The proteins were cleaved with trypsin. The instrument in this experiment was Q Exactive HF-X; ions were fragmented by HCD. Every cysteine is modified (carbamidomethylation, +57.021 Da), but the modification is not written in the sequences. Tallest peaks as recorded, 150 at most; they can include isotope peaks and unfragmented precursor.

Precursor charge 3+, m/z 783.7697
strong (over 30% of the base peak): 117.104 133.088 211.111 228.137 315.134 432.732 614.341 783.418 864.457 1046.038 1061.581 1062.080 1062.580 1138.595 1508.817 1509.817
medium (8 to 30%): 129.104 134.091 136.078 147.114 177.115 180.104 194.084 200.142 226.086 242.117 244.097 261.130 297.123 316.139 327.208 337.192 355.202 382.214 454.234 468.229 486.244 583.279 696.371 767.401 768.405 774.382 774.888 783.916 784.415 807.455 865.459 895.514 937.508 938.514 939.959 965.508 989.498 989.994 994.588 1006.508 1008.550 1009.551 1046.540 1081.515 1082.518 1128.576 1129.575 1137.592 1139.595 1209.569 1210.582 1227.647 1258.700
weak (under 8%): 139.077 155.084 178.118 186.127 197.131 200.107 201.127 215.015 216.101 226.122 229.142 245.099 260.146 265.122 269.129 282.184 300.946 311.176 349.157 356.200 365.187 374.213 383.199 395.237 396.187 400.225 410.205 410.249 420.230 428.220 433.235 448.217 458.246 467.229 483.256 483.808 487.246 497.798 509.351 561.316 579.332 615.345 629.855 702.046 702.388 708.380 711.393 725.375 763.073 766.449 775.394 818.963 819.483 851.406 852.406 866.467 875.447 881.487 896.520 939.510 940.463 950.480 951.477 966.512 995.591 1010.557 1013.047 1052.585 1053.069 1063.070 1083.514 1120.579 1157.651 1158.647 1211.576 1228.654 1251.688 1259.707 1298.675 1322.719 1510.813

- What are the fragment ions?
  129.10 y1-H2O; 136.08 immonium Y; 147.11 y1; 155.08 int(PG); 200.14 a2; 201.13 int(SI); 211.11 b2-NH3; 226.12 int(QP); 228.14 b2; 229.14 b2 iso1; 242.12 int(PGS); 260.15 int(MK); 265.12 int(YT); 282.18 int(PLA); 355.20 int(PGSI); 365.19 b4-NH3; 382.21 b4; 432.73 y8^2; 433.24 y8^2 iso1; 454.23 y4; 483.26 y9^2; 486.24 int(PGSIM); 487.25 int(PGSIM) iso1; 583.28 y5; 614.34 int(PGSIMK); 615.35 int(PGSIMK) iso1; 696.37 y6; 767.40 y7; 768.41 y7 iso1; 818.96 y15^2; 864.46 y8; 865.46 y8 iso1; 866.47 y8 iso2; 938.51 b9; 939.51 b9 iso1; 965.51 y9; 966.51 y9 iso1; 1013.05 y19^2; 1052.59 y20-H2O^2; 1053.07 y20-NH3^2; 1061.58 y20^2; 1062.08 y20^2 iso1; 1062.58 y20^2 iso2; 1128.58 y10; 1129.58 y10 iso1; 1227.65 y11; 1228.65 y11 iso1; 1298.68 y12; 1508.82 y14; 1509.82 y14 iso1; 1510.81 y14 iso2

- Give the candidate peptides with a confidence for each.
  VQPGSIMKPLAVYTPALESGYK
Estimated confidence: near certain
Other contenders: none
Likely co-fragmented peptide: ENAIEAGLGDSITFK [z=2] - 244.10 b2; 315.13 b3; 428.22 b4; 937.51 y9; 1008.55 y10; 1137.59 y11